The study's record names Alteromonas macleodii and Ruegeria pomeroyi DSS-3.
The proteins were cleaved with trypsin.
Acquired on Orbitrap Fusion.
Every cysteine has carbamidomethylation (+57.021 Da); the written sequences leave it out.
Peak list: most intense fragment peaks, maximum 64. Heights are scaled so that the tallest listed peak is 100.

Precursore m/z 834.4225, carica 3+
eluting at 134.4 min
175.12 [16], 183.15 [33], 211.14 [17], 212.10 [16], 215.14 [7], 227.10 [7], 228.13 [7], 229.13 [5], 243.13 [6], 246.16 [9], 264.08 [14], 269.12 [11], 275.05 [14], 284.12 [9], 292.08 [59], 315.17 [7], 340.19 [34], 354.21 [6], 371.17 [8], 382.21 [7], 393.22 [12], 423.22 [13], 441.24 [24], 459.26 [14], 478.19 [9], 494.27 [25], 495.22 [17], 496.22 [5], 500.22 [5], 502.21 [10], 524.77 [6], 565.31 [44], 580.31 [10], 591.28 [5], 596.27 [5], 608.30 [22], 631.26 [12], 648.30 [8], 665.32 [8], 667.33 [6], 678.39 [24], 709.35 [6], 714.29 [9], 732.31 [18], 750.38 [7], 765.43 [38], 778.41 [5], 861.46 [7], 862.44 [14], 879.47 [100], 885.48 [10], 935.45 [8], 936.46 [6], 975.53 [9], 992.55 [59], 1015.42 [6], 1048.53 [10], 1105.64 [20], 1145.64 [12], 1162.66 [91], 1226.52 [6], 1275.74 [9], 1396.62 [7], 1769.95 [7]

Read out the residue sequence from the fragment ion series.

Precursor neutral mass is 2500.246 Da (m/z 834.4225, charge state 3+).

From the C-terminus, the y series, with water plus one proton (19.018) as its origin:
y1 175.12: +156.10 = R
y2 246.16: +71.04 = A
y3 393.22: +147.06 = F
y4 494.27: +101.05 = T
y5 565.31: +71.04 = A
y6 678.39: +113.08 = L/I
y7 765.43: +87.04 = S
y8 879.47: +114.04 = N
y9 992.55: +113.08 = L/I
y10 1105.64: +113.09 = L/I
y11 1162.66: +57.02 = G
y12 1275.74: +113.08 = L/I
y(n) 1769.95: +494.21 = residues not identified by this step
Last y -> MH+ (whole peptide): 731.30 = residues not identified by this step

Stepping through the b ions from the N-terminus, beginning from a proton (1.007):
b2 292.08: +291.07 = a mass that would fit C(+57.02) + M
b4 502.21: +210.13 = a mass that would fit L/I + P
b5 631.26: +129.05 = E
b6 732.31: +101.05 = T
b(n) 1015.42: +283.11 = residues not identified by this step
b(n) 1226.52: +211.10 = a mass that would fit N + P
b(n) 1396.62: +170.10 = a mass that would fit A + V, or G + L/I

Putting the steps together: [291.07][210.13]ET[283.11][211.10]LGLLNSLATFAR. This is not a full sequence. I and L are not distinguished.

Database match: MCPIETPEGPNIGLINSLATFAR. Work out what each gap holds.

291.07 = MC(cam) (calculated 291.071)
210.13 = PI (calculated 210.137)
283.11 = PEG (calculated 283.117)
211.10 = PN (calculated 211.096)
Whole peptide: calculated 2500.245 Da, measured 2500.246.

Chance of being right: 0.99
Explained peaks: {"y1": 175.12, "y2": 246.16, "y3": 393.22, "y4": 494.27, "y5": 565.31, "y6": 678.39, "y7": 765.43, "y8": 879.47, "y9": 992.55, "y10": 1105.64, "y11": 1162.66, "y12": 1275.74, "y17": 1769.95, "y17++": 885.48, "b2": 292.08, "b4": 502.21, "b5": 631.26, "b6": 732.31, "b9": 1015.42, "b11": 1226.52, "b13": 1396.62, "y2-NH3": 229.13, "y8-H2O": 861.46, "y8-NH3": 862.44, "y9-NH3": 975.53, "y11-NH3": 1145.64, "b6-H2O": 714.29, "a2": 264.08, "int(PI-CO)": 183.15, "int(PI)": 211.14, "int(PN)": 212.10, "int(IE-CO)": 215.14, "int(PE)": 227.10, "int(NI)": 228.13, "int(IE)": 243.13, "int(GPN)": 269.12, "int(PEG)": 284.12, "int(INS)": 315.17, "int(PIE)": 340.19, "int(CPI)": 371.17, "int(GPNI)": 382.21, "int(PIET)": 441.24, "int(PEGPN)": 495.22, "int(CPIE)": 500.22, "int(PEGPNI)": 608.30, "int(PIETPE)": 667.33}